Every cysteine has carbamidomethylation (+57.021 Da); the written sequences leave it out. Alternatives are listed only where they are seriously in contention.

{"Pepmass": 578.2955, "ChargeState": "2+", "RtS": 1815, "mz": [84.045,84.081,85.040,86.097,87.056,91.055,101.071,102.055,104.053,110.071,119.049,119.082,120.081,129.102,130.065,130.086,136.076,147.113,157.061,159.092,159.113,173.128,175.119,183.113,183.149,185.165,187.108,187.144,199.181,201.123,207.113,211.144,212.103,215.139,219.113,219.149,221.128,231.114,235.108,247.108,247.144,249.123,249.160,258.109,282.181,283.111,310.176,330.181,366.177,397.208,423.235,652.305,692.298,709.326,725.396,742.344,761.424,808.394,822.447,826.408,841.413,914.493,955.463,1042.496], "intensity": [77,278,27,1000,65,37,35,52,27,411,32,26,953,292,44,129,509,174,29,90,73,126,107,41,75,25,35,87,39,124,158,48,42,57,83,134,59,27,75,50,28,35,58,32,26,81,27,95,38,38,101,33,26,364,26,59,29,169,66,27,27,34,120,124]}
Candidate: ISFVGNDFTR [0.99]
Mods: none
Formula: C52H78N14O16
Mass error: +3.8 ppm
Bonds covered: 7 of 9
Protein match: Ribosome biogenesis protein NSA2 homolog (PF3D7_0707900, Q8IC10)
Location: 152-161
Taxon: Plasmodium falciparum
Annotated peaks: imm(L/I) = 86.10, imm(N) = 87.06, imm(F) = 120.08, a2 = 173.13, y1 = 175.12, b2-H2O = 183.11, b2 = 201.12, internal SF-CO = 207.11, internal FV-CO = 219.15, internal FT-CO = 221.13, internal FT-H2O = 231.11, internal SF = 235.11, internal FV = 247.14, internal FT = 249.12, b3-H2O = 330.18, y3 = 423.24, y5 = 652.31, y6-NH3 = 692.30, y6 = 709.33, y7 = 808.39, y8 = 955.46, y9 = 1042.50

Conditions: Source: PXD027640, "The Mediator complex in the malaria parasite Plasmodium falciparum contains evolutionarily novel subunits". The biological material was derived from Plasmodium falciparum 3D7. Recorded for this sample: strain: 3D7; genotype: PfMed31 HA-tagged; treatment: bait: PfMed31-HA. Enzymatic digestion was performed using trypsin. Measured on Q Exactive.